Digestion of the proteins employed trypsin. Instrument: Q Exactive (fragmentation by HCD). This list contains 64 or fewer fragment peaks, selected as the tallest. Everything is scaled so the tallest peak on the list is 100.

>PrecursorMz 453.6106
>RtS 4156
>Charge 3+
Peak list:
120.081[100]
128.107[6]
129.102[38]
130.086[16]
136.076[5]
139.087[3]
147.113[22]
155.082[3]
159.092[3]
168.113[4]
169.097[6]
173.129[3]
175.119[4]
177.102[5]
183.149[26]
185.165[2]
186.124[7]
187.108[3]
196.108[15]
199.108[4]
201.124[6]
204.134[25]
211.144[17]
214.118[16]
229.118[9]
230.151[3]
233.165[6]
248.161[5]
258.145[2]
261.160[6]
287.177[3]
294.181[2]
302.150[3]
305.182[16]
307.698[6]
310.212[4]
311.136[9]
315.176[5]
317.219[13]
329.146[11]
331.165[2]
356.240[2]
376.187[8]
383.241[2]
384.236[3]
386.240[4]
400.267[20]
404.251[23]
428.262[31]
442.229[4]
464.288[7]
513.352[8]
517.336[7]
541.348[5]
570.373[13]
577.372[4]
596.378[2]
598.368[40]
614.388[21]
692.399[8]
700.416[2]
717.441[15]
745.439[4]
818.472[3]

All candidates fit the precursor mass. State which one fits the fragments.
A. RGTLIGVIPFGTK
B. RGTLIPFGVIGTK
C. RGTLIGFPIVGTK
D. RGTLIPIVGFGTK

C, that is, RGTLIGFPIVGTK. Totals of matched b and y ions: 8 for A, 8 for B, 13 for C and 7 for D.

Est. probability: 0.99
What each peak is:
120.081 imm(F)
129.102 y1-H2O
130.086 y1-NH3
147.113 y1
183.149 internal PI-CO
211.144 internal PI
230.151 y2-H2O
248.161 y2
258.145 internal VGT
302.150 internal GFP
305.182 y3
307.698 y6(2+)
310.212 internal PIV
315.176 b3
386.240 y4-H2O
400.267 a4
404.251 y4
428.262 b4
513.352 a5
517.336 y5
541.348 b5
570.373 a6
596.378 y6-H2O
598.368 b6
614.388 y6
717.441 a7
745.439 b7
818.472 y8